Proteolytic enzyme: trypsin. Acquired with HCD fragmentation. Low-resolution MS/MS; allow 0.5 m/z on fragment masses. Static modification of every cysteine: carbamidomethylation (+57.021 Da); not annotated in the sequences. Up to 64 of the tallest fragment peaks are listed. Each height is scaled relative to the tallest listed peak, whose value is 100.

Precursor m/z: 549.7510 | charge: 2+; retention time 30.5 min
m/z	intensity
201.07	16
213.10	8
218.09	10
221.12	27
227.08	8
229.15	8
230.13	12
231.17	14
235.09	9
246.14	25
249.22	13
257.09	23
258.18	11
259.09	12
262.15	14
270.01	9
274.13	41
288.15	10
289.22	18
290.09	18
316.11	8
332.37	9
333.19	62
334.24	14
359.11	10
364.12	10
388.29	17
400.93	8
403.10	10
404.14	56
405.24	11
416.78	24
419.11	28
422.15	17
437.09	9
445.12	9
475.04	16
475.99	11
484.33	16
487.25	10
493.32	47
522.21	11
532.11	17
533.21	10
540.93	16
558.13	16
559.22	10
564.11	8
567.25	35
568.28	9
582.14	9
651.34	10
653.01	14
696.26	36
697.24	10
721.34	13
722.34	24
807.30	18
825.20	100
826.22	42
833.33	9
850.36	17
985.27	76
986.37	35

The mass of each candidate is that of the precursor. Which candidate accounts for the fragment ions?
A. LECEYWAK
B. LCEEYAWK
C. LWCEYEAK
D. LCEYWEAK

Candidate B. Series b and y, matched ions: 8 for A, 10 for B, 3 for C and 8 for D.

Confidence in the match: 99%
Explained peaks: y2 = 333.19; y3 = 404.14; y4 = 567.25; y5 = 696.26; y6 = 825.20; y7 = 985.27; y7²⁺ = 493.32; b2 = 274.13; b3 = 403.10; b4 = 532.11; y2-NH3 = 316.11; y6-H2O = 807.30; a2 = 246.14; precursor-H2O²⁺ = 540.93; y3+i = 405.24; y4+i = 568.28; y5+i = 697.24; y6+i = 826.22; y7+i = 986.37